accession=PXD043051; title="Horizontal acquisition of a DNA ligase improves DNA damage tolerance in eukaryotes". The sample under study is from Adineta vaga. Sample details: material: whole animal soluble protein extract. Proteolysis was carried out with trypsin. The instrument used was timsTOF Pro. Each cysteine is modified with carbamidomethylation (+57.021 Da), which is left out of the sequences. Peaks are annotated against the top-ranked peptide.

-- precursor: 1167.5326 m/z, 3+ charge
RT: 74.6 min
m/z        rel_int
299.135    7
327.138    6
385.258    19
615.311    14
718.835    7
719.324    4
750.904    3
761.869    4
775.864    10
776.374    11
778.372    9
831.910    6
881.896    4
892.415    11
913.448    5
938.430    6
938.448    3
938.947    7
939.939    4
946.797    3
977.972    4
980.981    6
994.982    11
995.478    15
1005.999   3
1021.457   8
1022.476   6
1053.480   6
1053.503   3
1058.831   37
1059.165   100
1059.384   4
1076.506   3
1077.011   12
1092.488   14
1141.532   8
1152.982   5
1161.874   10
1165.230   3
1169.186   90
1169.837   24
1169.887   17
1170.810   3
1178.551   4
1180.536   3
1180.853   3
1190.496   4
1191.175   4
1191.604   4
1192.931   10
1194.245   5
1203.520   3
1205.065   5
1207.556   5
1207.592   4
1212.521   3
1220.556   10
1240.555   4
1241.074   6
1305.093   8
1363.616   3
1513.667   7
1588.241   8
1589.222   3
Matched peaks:
y3 385.258
y5 615.311
y6 778.372
y7 892.415
y8 1021.457
y9 1092.488
y10 1220.556
y27 3+ 1058.831
b2 327.138
b15 2+ 881.896
b16 2+ 938.430
b17 2+ 994.982
b18 2+ 1076.506
b20 2+ 1205.065
b21 2+ 1240.555
b22 2+ 1305.093
y10-NH3 1203.520
y17-H2O 2+ 1053.503
y20-NH3 2+ 1212.521
a2 299.135
parent-NH3 3+ 1161.874
b17 2+ isotope 995.478
y27 3+ isotope 1059.165
Likeliest peptide: YYPPSTTIHGMEEQQLIYEQAENYDDPLR
How sure: 90%
Close rivals: none close
PTMs: none | Intensity explained: 48% | Cleavages seen: 12 of 28 | Neutral mass: 3499.576 Da | Stretches of unproven order: P3-Q15, P27-R29